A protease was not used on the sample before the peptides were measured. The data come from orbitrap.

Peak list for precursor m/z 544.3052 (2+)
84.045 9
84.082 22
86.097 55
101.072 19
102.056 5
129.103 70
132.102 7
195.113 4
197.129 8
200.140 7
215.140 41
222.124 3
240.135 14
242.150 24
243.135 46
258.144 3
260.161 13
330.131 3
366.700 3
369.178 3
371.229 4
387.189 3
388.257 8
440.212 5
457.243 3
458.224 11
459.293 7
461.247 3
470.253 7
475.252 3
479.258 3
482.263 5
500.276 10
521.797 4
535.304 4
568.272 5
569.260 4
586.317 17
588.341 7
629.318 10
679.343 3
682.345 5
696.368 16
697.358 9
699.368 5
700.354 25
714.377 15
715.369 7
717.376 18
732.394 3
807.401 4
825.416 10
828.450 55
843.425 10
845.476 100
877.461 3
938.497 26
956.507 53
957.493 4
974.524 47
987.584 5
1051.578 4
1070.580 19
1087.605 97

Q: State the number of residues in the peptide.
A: A total of 9 residues.

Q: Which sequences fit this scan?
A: LEKEEAKQI
Confidence: confident
Could also be: none

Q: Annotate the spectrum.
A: 84.045 is imm(E-H2O) | 84.082 is imm(K-NH3) | 86.097 is imm(L/I) | 101.072 is imm(Q) | 102.056 is imm(E) | 132.102 is y1 | 200.140 is int(AK) | 215.140 is a2 | 240.135 is int(EK-H2O) | 242.150 is y2-H2O | 243.135 is b2 | 258.144 is int(EK) | 260.161 is y2 | 330.131 is int(EEA) | 369.178 is int(EKE-H2O) | 371.229 is b3 | 387.189 is int(EKE) | 388.257 is y3 | 457.243 is int(EAKQ) | 458.224 is int(KEEA) | 459.293 is y4 | 482.263 is b4-H2O | 500.276 is b4 | 535.304 is p-H2O++ | 588.341 is y5 | 629.318 is b5 | 682.345 is b6-H2O | 699.368 is y6-H2O | 700.354 is b6 | 717.376 is y6 | 828.450 is b7 | 845.476 is y7 | 938.497 is b8-H2O | 956.507 is b8 | 957.493 is y8-NH3 | 974.524 is y8 | 1087.605 is p